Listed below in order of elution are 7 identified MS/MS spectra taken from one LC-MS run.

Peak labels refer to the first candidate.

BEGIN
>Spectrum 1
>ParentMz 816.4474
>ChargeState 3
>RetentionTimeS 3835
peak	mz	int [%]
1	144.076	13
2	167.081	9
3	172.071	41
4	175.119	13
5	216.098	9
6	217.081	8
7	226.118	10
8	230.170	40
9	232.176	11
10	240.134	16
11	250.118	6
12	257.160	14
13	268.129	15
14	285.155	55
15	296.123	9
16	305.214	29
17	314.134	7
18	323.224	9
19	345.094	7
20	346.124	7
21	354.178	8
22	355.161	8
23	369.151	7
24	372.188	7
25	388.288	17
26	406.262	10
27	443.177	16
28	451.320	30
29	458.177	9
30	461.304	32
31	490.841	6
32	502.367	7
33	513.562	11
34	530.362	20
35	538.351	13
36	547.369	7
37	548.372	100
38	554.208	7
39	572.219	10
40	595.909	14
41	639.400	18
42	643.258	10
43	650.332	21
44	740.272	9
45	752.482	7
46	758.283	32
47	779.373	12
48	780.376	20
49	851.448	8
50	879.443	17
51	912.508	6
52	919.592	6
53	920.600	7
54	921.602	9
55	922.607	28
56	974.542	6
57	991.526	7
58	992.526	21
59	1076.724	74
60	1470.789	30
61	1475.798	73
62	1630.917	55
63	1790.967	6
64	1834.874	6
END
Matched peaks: y1 = 451.320, y2 = 548.372, y3++ = 490.841, y5++ = 595.909, y12++ = 974.542, b2 = 172.071, b3 = 285.155, b4 = 372.188, y2-H2O = 530.362, b3-NH3 = 268.129, b4-H2O = 354.178, b4-NH3 = 355.161, a2 = 144.076, a3 = 257.160, PSE-H2O internal = 296.123, PSE internal = 314.134, SEE internal = 346.124, PSEE internal = 443.177, PSEEE internal = 572.219, PSEEEA internal = 643.258, cleaved tag = 305.214
Peptide matches:
1. NGLSQPSEEEADIPK(tmtpro)PK(tmtpro) (secure)
Modifications: a TMTpro tag on K15 and a TMTpro tag on K17
Chemical formula: C94[13C]14H177N23[15N]4O36
Neutral mass: 2446.320 Da

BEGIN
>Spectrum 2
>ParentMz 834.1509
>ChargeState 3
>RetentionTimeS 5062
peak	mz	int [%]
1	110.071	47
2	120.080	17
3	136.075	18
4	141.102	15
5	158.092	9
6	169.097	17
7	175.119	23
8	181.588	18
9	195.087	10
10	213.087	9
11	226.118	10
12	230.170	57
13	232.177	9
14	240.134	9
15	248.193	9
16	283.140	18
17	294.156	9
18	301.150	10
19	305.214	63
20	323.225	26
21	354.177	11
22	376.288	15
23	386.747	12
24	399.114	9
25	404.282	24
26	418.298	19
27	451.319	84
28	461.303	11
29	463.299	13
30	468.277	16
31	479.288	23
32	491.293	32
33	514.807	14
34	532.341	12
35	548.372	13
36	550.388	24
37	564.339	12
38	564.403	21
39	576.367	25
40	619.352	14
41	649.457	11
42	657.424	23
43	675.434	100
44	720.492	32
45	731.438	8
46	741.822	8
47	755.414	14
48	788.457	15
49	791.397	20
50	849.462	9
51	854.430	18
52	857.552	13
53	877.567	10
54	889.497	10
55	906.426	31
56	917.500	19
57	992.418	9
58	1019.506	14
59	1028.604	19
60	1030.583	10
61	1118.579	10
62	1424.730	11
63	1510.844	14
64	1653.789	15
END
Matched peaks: y1 = 451.319, y2 = 564.403, y4 = 720.492, y5 = 857.552, b1 = 404.282, b2 = 532.341, b4 = 731.438, b5 = 788.457, b6 = 917.500, b7 = 1030.583, a1 = 376.288, VHG internal = 294.156, imm H = 110.071, cleaved tag = 305.214
Peptide matches:
1. (tmtpro)-VQQAGELQN(deam)GTLVHGVLK(tmtpro) (probable)
Modifications: a TMTpro tag on the N-terminus, deamidation on N9 and a TMTpro tag on K18
Chemical formula: C98[13C]14H188N26[15N]4O33
Neutral mass: 2499.431 Da

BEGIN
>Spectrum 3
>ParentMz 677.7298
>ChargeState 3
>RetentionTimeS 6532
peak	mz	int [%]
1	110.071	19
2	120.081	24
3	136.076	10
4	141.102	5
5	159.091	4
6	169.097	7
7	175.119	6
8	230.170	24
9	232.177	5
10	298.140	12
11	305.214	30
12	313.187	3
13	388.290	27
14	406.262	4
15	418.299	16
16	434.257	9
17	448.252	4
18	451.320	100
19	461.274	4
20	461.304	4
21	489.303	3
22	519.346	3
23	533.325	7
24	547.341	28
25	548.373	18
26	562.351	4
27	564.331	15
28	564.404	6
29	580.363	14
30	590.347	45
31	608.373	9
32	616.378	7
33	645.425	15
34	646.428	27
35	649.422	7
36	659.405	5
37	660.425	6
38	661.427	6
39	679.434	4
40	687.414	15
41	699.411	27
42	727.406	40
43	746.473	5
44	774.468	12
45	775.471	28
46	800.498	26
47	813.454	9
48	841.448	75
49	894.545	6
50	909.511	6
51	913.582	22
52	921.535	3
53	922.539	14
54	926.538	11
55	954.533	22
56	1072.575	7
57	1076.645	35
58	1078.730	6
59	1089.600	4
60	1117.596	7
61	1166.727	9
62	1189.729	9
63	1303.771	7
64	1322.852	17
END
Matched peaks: y1 = 175.119, y5 = 616.378, y6 = 687.414, y7 = 800.498, y8 = 913.582, y9 = 1076.645, y10 = 1189.729, y11 = 1303.771, b1 = 434.257, b2 = 533.325, b3 = 590.347, b4 = 727.406, b5 = 841.448, b6 = 954.533, b7 = 1117.596, a1 = 406.262, a3 = 562.351, a4 = 699.411, a5 = 813.454, a6 = 926.538, a7 = 1089.600, ALQ internal = 313.187, YILA internal = 461.274, imm H = 110.071, imm Y = 136.076, cleaved tag = 305.214
Peptide matches:
1. (tmtpro)-EVGHNIYILALQLSR with an M+1 precursor (secure)
Modifications: a TMTpro tag on the N-terminus
Chemical formula: C86[13C]7H153N23[15N]2O25
Neutral mass: 2030.168 Da (M+1 peak)

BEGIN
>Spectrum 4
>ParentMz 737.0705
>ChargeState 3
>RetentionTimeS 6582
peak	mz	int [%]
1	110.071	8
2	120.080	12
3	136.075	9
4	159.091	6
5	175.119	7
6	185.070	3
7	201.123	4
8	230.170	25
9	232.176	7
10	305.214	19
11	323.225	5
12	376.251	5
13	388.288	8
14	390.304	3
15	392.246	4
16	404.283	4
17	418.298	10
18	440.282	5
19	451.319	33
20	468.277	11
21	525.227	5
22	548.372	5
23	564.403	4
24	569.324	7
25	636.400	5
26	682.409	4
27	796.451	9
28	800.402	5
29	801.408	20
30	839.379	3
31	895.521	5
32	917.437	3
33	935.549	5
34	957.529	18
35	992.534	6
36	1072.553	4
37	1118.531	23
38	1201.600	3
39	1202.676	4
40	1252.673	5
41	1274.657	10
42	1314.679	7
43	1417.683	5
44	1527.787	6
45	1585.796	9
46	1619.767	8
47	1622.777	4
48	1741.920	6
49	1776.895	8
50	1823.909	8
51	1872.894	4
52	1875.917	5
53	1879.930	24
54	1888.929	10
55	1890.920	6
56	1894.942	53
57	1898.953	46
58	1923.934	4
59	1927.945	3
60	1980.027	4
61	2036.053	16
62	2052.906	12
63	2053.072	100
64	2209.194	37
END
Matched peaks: y1 = 451.319, y3 = 636.400, y6 = 935.549, y7 = 1072.553, y8 = 1201.600, y9 = 1314.679, y11 = 1527.787, y13 = 1741.920, b1 = 468.277, b2 = 569.324, b3 = 682.409, b4 = 796.451, b5 = 895.521, b8 = 1274.657, a1 = 440.282, p = 2209.194, imm Y = 136.075, cleaved tag = 305.214
Peptide matches:
1. (tmtpro)-YTLNVLEDLGEGQK(tmtpro) with a sodium ion in place of a proton (+21.982 Da) (unlocalised) (probable)
Neutral mass: 2208.190 Da

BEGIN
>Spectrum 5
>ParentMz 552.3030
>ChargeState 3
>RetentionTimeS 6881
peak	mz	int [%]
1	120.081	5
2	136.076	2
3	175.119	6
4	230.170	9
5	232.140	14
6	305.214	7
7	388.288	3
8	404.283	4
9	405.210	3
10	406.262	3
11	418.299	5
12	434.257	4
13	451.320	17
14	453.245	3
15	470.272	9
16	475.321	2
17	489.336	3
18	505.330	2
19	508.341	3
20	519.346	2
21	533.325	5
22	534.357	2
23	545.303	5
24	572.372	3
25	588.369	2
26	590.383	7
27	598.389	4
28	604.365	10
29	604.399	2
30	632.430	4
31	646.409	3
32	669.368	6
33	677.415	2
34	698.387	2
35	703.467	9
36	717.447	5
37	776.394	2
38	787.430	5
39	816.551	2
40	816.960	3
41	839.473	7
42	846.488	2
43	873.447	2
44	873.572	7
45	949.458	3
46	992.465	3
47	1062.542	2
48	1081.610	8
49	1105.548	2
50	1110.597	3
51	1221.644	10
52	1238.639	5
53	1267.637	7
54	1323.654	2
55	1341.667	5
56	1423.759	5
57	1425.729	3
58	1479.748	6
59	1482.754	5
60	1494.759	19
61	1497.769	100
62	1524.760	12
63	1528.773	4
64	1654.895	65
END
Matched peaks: y1 = 175.119, y2 = 232.140, y5 = 545.303, y7 = 787.430, y11 = 1221.644, b1 = 434.257, b2 = 533.325, b3 = 646.409, b4 = 717.447, b7 = 1110.597, b10 = 1423.759, y9-NH3 = 992.465, y10-NH3 = 1105.548, a1 = 406.262, a2 = 505.330, p = 1654.895, cleaved tag = 305.214
Peptide matches:
1. (tmtpro)-EVLAELEALEGR + a sodium ion in place of a proton (+21.982 Da) (site open) (probable)
Neutral mass: 1653.887 Da

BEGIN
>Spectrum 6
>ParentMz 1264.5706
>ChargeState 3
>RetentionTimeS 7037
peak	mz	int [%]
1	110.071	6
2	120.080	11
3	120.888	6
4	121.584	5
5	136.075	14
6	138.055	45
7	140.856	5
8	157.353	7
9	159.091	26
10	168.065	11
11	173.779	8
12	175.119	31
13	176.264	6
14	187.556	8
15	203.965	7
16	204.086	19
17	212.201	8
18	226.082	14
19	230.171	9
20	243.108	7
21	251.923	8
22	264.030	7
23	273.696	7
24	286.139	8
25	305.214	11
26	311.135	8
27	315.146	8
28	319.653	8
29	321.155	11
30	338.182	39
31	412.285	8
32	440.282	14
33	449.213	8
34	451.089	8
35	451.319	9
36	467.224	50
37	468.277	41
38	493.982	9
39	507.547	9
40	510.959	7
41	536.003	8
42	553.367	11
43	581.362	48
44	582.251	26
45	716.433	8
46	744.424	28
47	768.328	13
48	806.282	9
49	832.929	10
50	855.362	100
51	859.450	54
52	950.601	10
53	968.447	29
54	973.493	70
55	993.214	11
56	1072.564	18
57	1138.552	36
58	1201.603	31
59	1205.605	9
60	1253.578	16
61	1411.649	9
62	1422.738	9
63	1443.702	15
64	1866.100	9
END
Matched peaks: y1 = 175.119, y2 = 338.182, y3 = 467.224, y4 = 582.251, y5 = 768.328, y6 = 855.362, y7 = 968.447, y9 = 1138.552, y10 = 1253.578, b1 = 468.277, b2 = 581.362, b3 = 744.424, b4 = 859.450, b5 = 973.493, b6 = 1072.564, b7 = 1201.603, b9 = 1443.702, y2-NH3 = 321.155, y3-H2O = 449.213, a1 = 440.282, a2 = 553.367, a3 = 716.433, NQ internal = 243.108, DGL internal = 286.139, QW internal = 315.146, imm F = 120.080, imm Y = 136.075, imm W = 159.091, cleaved tag = 305.214
Peptide matches:
1. (tmtpro)-YIYDNVENQWQEFDM(ox)NQDGLISWDEYR with an M+1 precursor (probable)
2. (tmtpro)-YIYDNVENQW(ox)QEFDMNQDGLISWDEYR with an M+1 precursor (outside chance)
The fragments leave the site open.
Modifications: a TMTpro tag on the N-terminus and oxidation on M15
Chemical formula: C163[13C]7H237N39[15N]2O56S
Neutral mass: 3790.690 Da (M+1 peak)

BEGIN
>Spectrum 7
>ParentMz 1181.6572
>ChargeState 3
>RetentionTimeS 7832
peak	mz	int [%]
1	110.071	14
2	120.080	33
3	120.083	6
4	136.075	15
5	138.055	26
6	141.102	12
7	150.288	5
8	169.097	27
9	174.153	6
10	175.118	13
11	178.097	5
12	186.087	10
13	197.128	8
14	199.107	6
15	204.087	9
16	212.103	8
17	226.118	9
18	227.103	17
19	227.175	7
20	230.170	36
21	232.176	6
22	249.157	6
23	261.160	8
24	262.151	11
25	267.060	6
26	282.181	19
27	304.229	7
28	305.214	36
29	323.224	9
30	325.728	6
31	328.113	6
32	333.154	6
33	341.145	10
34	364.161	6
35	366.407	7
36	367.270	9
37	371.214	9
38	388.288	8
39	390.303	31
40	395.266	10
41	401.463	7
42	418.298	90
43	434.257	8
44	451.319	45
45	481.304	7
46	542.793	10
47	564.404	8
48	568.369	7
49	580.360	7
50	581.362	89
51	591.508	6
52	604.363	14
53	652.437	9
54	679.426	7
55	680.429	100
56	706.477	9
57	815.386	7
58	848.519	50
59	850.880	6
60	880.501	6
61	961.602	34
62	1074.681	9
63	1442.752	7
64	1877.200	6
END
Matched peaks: y1 = 451.319, b1 = 418.298, b2 = 581.362, b3 = 680.429, b5 = 848.519, b6 = 961.602, b7 = 1074.681, a1 = 390.303, a3 = 652.437, PA-CO internal = 141.102, PA internal = 169.097, GQ internal = 186.087, VP internal = 197.128, LI internal = 227.175, IF internal = 261.160, PAL internal = 282.181, FGQ internal = 333.154, PALI internal = 395.266, imm F = 120.080, imm Y = 136.075, cleaved tag = 305.214
Peptide matches:
1. (tmtpro)-IYVPALIFGQLLTSSNYDDDEK(tmtpro)K(tmtpro) with an M+1 precursor (probable)
Modifications: a TMTpro tag on the N-terminus, a TMTpro tag on K22 and a TMTpro tag on K23
Chemical formula: C144[13C]21H260N30[15N]6O48
Neutral mass: 3541.950 Da (M+1 peak)

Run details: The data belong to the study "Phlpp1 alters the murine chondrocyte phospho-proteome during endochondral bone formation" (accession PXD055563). The sample was taken from Mus musculus. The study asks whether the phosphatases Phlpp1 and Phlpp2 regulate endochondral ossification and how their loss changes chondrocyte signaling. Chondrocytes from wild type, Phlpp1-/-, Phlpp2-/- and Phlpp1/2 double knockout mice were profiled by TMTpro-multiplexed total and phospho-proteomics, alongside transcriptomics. Conditions of this sample: material: chondrocytes; extract: total protein (unenriched); fraction: 05. The proteins were cleaved with trypsin. These spectra were measured on Orbitrap Fusion Lumos.